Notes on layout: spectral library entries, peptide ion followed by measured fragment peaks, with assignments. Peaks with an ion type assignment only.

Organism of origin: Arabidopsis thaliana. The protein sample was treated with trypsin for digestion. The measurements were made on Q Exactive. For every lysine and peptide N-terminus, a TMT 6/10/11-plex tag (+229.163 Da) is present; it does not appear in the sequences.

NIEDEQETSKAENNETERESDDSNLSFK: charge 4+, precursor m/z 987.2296
120.0809 = 0.038 [immonium F]
230.1702 = 1.000 [whole tag]
316.2182 = 0.053 [a1]
344.2132 = 0.270 [b1]
376.2759 = 0.358 [y1]
429.3023 = 0.133 [a2]
457.2982 = 0.138 [b2]
523.3445 = 0.189 [y2]
586.3408 = 0.152 [b3]
610.3754 = 0.318 [y3]
701.3665 = 0.435 [b4]
723.4599 = 0.108 [y4]
763.8878 = 0.121 [y11²⁺]
816.9280 = 0.046 [b10²⁺]
830.4089 = 0.113 [b5]
837.4996 = 0.047 [y5]
878.9296 = 0.038 [y13²⁺]
916.9684 = 0.104 [b12²⁺]
924.5389 = 0.322 [y6]
958.4713 = 0.047 [b6]
1000.4719 = 0.318 [y15²⁺]
1039.5593 = 0.186 [y7]
1087.5088 = 0.106 [b7]
Certainty: 0.90

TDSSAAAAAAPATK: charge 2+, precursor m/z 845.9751
230.1703 = 1.000 [whole tag]
331.2181 = 0.109 [b1]
376.2761 = 0.432 [y1]
446.2450 = 0.183 [b2]
477.3235 = 0.560 [y2]
620.3088 = 0.096 [b4]
645.4140 = 0.308 [y4]
716.4509 = 0.116 [y5]
762.3823 = 0.109 [b6]
833.4259 = 0.150 [b7]
904.4575 = 0.145 [b8]
975.5002 = 0.174 [b9]
1046.5406 = 0.122 [b10]
Certainty: 0.99